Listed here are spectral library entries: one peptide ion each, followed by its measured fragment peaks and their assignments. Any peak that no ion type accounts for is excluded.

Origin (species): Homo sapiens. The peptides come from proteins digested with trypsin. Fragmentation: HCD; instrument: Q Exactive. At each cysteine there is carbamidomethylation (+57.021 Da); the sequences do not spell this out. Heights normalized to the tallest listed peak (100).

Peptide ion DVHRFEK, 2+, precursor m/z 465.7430
(102.0549, 4) [imm E]; (110.0714, 31) [imm H]
(112.0867, 4) [imm R-NH3]; (120.0807, 6) [imm F]
(129.1020, 63) [y1-H2O]; (130.0860, 40) [y1-NH3]
(147.1125, 49) [y1]; (187.1074, 100) [a2]
(215.1021, 8) [b2]; (258.1443, 10) [y2-H2O]
(276.1548, 6) [y2]; (294.1684, 7) [int. HR]
(334.1508, 5) [b3-H2O]; (349.6897, 20) [y5-H2O²⁺]
(352.1609, 11) [b3]; (358.6946, 89) [y5²⁺]
(392.6896, 12) [b6²⁺]; (399.2234, 4) [y6-H2O²⁺]
(408.2287, 33) [y6²⁺]; (423.2224, 9) [y3]
(456.7377, 12) [parent-H2O²⁺]; (457.2297, 13) [parent-NH3²⁺]
(508.2611, 13) [b4]; (562.2956, 6) [y4-NH3]
(570.2760, 16) [int. HRFE]; (579.3235, 34) [y4]
(655.3325, 9) [b5]; (698.3715, 12) [y5-H2O]
(716.3814, 82) [y5]; (756.3765, 15) [a6]
(784.3717, 30) [b6]
Confidence: high, 99%

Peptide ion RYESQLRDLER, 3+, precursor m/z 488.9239
(101.0712, 7) [imm Q]; (102.0552, 8) [imm E]
(112.0870, 18) [imm R-NH3]; (136.0754, 10) [imm Y]
(157.1082, 9) [y1-H2O]; (158.0922, 12) [y1-NH3]
(175.1187, 75) [y1]; (304.1612, 7) [y2]
(320.1714, 6) [b2]; (336.1766, 7) [y5-NH3²⁺]
(417.2447, 36) [y3]; (421.2186, 6) [a3]
(449.2136, 23) [b3]; (467.2478, 10) [b7²⁺]
(482.9188, 10) [parent-H2O³⁺]; (483.2471, 100) [parent-NH3³⁺]
(508.7770, 27) [y8²⁺]; (516.2480, 17) [b8-NH3²⁺]
(518.2346, 8) [b4-H2O]; (524.7611, 60) [b8²⁺]
(532.2715, 38) [y4]; (536.2448, 20) [b4]
(573.2979, 18) [y9²⁺]; (581.3031, 16) [b9²⁺]
(636.3065, 6) [a5]; (637.3115, 13) [b10-NH3²⁺]
(645.8239, 57) [b10²⁺]; (647.2759, 6) [b5-NH3]
(654.8293, 75) [y10²⁺]; (664.3032, 28) [b5]
(671.3450, 24) [y5-NH3]; (777.3871, 9) [b6]
(784.4292, 18) [y6-NH3]
Confidence: high, 99%

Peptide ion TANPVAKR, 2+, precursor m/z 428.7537
(112.0867, 2) [imm R-NH3]; (145.0968, 48) [a2]
(158.0915, 3) [y1-NH3]; (169.1331, 6) [int. PV-CO]
(173.0918, 31) [b2]; (175.1186, 26) [y1]
(184.1076, 1) [int. NP-CO]; (186.0869, 5) [int. AN]
(197.1282, 5) [int. PV]; (200.1385, 1) [int. AK]
(212.1018, 2) [int. NP]; (268.1642, 1) [int. PVA]
(285.6891, 32) [y5²⁺]; (287.1347, 4) [b3]
(303.2127, 3) [y2]; (311.1703, 1) [int. NPV]
(334.1977, 12) [y6-NH3²⁺]; (342.7104, 21) [y6²⁺]
(357.2231, 2) [y3-NH3]; (369.7153, 2) [y7-NH3²⁺]
(374.2502, 14) [y3]; (378.2275, 4) [y7²⁺]
(473.3180, 11) [y4]; (553.3435, 3) [y5-NH3]
(570.3707, 100) [y5]; (667.3862, 9) [y6-NH3]
(684.4125, 43) [y6]; (738.4236, 1) [y7-NH3]
(755.4456, 4) [y7]
Confidence: high, 99%